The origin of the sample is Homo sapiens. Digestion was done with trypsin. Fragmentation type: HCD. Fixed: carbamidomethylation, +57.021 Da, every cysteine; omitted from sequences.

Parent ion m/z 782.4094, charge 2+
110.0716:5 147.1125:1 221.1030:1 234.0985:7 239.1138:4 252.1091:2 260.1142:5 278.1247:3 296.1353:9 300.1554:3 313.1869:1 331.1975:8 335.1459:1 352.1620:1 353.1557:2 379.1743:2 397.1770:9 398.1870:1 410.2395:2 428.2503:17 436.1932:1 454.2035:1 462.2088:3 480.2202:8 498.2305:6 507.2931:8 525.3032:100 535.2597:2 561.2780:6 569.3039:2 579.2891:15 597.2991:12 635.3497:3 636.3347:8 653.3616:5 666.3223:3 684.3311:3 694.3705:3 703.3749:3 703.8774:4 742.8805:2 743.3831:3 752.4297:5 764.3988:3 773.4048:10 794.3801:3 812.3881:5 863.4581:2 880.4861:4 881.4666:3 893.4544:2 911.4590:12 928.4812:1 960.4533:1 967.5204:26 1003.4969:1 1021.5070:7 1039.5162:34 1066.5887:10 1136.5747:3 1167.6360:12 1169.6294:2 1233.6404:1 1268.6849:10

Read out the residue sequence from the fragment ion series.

With a charge of 2+, the precursor at m/z 782.4094 amounts to 1562.804 Da as a neutral molecule.

The y ions, taken from the C-terminus, build up from water plus a proton (19.018):
y1 147.1125: +128.0947 = K
y3 331.1975: +184.0850 = a gap that may be P + S (this step gives no order)
y4 428.2503: +97.0528 = P
y5 525.3032: +97.0529 = P
y6 653.3616: +128.0584 = Q
y7 752.4297: +99.0681 = V
y8 880.4861: +128.0564 = Q
y9 967.5204: +87.0343 = S
y10 1066.5887: +99.0683 = V
y11 1167.6360: +101.0473 = T
y12 1268.6849: +101.0489 = T
Gap from the last y ion to MH+: 295.13 = a gap of unknown composition

b series | from N-terminus | start H+ (1.007):
b? 296.1353: +295.1280 = a gap of unknown composition
b? 498.2305: +202.0952 = a gap that may be A + M, or T + T (this step gives no order)
b? 597.2991: +99.0686 = V
b? 684.3311: +87.0320 = S
b? 812.3881: +128.0570 = Q
b? 911.4590: +99.0709 = V
b? 1039.5162: +128.0572 = Q
b? 1136.5747: +97.0585 = P

Sequence with mass gaps: [gap 295.1280]TTVSQVQPP[gap 184.0850]K.

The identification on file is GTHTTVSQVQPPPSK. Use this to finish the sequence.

GTH accounts for the 295.1280 gap (calc. 295.128).
PS accounts for the 184.0850 gap (calc. 184.085).
Whole peptide: calculated 1562.805 Da, measured 1562.804.

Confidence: confident
Annotation: 110.0716 imm(H) | 147.1125 y_1 | 221.1030 internal TH-H2O | 239.1138 internal TH | 278.1247 b_3-H2O | 296.1353 b_3 | 313.1869 y_3-H2O | 331.1975 y_3 | 379.1743 b_4-H2O | 398.1870 b_8-NH3^2 | 410.2395 y_4-H2O | 428.2503 y_4 | 480.2202 b_5-H2O | 498.2305 b_5 | 507.2931 y_5-H2O | 525.3032 y_5 | 569.3039 a_6 | 579.2891 b_6-H2O | 597.2991 b_6 | 635.3497 y_6-H2O | 636.3347 y_6-NH3 | 653.3616 y_6 | 666.3223 b_7-H2O | 684.3311 b_7 | 694.3705 y_13-H2O^2 | 703.3749 y_13^2 | 703.8774 y_13^2 iso1 | 752.4297 y_7 | 773.4048 parent-H2O^2 | 794.3801 b_8-H2O | 812.3881 b_8 | 863.4581 y_8-NH3 | 880.4861 y_8 | 893.4544 b_9-H2O | 911.4590 b_9 | 967.5204 y_9 | 1021.5070 b_10-H2O | 1039.5162 b_10 | 1066.5887 y_10 | 1136.5747 b_11 | 1167.6360 y_11 | 1268.6849 y_12